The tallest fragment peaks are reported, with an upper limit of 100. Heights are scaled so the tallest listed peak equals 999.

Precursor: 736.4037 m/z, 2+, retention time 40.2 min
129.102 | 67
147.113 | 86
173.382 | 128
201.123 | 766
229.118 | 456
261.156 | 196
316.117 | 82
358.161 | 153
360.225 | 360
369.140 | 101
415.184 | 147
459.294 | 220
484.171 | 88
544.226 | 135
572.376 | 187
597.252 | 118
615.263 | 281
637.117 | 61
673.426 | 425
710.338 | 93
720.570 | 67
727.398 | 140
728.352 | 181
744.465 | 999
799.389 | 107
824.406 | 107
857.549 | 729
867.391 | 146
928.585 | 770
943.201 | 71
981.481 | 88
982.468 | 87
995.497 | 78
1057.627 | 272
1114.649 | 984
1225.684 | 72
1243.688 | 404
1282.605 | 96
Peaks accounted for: 147.113 -> y1 +K | 261.156 -> y2 +N | 360.225 -> y3 +V | 459.294 -> y4 +V | 572.376 -> y5 +L | 673.426 -> y6 +T | 744.465 -> y7 +A | 857.549 -> y8 +L | 928.585 -> y9 +A | 1057.627 -> y10 +E | 1114.649 -> y11 +G | 1243.688 -> y12 +E | 229.118 -> b2 +DL | 358.161 -> b3 +E | 415.184 -> b4 +G | 544.226 -> b5 +E | 615.263 -> b6 +A | 728.352 -> b7 +L | 799.389 -> b8 +A | 129.102 -> y1-H2O | 1225.684 -> y12-H2O | 597.252 -> b6-H2O | 710.338 -> b7-H2O | 995.497 -> b10-H2O | 201.123 -> a2 | 727.398 -> p-H2O 2+ | 316.117 -> EGE internal
Ranked matches:
- DLEGEALATLVVNK (confidence 99%)
Chemical formula: C64H110N16O23
Monoisotopic mass: 1470.7930 Da
Precursor mass error: -0.1 ppm
Bond coverage: 12 of 13
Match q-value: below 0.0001
Protein: Chaperonin GroEL (groEL2, A0A0D8FX83)
Location: 251-264
Neutral mass: 1470.793 Da
Termini: one end was not made by the enzyme
Order taken from the database: D1-L2

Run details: The sample comes from Ferrimicrobium acidiphilum DSM 19497. The study asks which respiratory proteins let the acidophilic actinobacterium Ferrimicrobium acidiphilum oxidise extracellular ferrous iron, combining in situ absorbance kinetics on intact cells with genomic and proteomic analysis. For the proteome, a single cell pellet was digested and fractionated offline into 12 fractions, each analysed by LC-MS/MS. The sample: strain: DSM 19497; material: cells. Cleaved with trypsin. Mass spectrometer Orbitrap Fusion, fragmentation HCD.